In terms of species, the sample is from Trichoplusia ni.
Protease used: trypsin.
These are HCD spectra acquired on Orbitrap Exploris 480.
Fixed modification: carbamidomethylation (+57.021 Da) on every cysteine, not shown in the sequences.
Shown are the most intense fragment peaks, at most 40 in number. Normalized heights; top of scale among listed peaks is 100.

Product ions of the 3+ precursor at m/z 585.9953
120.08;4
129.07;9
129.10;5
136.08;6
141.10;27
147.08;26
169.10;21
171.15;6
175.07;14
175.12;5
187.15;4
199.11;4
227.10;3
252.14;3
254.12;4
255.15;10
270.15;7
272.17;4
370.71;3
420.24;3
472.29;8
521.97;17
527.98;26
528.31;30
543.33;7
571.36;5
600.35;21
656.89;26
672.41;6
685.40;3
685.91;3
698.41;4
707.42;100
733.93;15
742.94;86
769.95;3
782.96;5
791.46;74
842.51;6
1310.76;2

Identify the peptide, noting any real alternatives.
SSPATLNSRVATVSLPR
Match confidence: firm, 99%

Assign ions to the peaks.
mz,ion
175.12,y1
272.17,y2
472.29,y4
571.36,y5
672.41,y6
842.51,y8
543.33,y10^2
600.35,y11^2
656.89,y12^2
707.42,y13^2
742.94,y14^2
791.46,y15^2
527.98,y15^3
175.07,b2
255.15,y2-NH3
698.41,y13-H2O^2
733.93,y14-H2O^2
782.96,y15-NH3^2
254.12,b3-H2O
147.08,a2
141.10,int PA-CO
169.10,int PA
252.14,int PAT-H2O
270.15,int PAT
528.31,y15^3 iso1